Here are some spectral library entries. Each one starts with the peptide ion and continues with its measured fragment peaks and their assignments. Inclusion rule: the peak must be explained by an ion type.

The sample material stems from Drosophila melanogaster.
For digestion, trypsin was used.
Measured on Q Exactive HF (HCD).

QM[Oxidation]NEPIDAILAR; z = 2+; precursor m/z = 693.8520
175.119	8	y1+
226.082	8	internal NE-H2O
244.093	10	internal NE
246.157	8	y2+
259.076	11	b2-NH3+
276.104	6	b2+
359.241	12	y3+
373.118	16	b3-NH3+
472.327	4	y4+
501.177	9	b4-H2O+
502.161	9	b4-NH3+
543.364	15	y5+
658.387	22	y6+
684.851	25	precursor-H2O++
771.473	7	y7+
868.526	100	y8+
1111.614	34	y10+
Posterior probability: 0.90

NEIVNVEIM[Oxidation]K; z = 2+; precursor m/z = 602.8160
84.081	8	Imm-K-NH3
86.097	38	Imm-L/I
87.056	9	a1+
102.055	14	Imm-E
129.102	9	y1-H2O+
130.087	6	y1-NH3+
147.113	12	y1+
214.120	9	internal VN
216.099	52	a2+
226.082	23	b2-H2O+
244.094	100	b2+
294.150	26	y2+
340.151	6	b3-NH3+
343.163	7	internal NVE
357.178	54	b3+
407.234	17	y3+
442.233	9	internal VNVE
456.247	11	b4+
518.267	6	y4-H2O+
536.276	19	y4+
635.345	17	y5+
685.388	26	y6-CH4SO+
749.387	38	y6+
784.461	37	y7-CH4SO+
848.457	54	y7+
897.545	27	y8-CH4SO+
961.534	31	y8+
Posterior probability: 0.99